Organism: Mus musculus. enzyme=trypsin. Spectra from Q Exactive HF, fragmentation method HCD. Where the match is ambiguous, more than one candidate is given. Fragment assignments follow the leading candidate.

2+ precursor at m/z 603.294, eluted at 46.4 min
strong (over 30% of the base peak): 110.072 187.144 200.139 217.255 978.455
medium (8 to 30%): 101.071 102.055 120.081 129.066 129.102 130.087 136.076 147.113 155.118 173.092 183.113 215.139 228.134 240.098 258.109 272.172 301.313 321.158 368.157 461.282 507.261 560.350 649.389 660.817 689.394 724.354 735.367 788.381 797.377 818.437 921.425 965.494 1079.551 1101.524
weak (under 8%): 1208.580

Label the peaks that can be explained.
mz,ion
147.113,y1 +K
321.158,y3 +AC
507.261,y5 +SV
735.367,y7 +EV
921.425,y9 +GE
978.455,y10 +G
228.134,b2 +NL
129.102,y1-H2O
130.087,y1-NH3
200.139,a2
102.055,Imm-E

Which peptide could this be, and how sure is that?
NLGGEEVSVACK
Estimated probability: 0.99
Runners-up: none in contention

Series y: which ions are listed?
y1, y3, y5, y7, y9 and y10.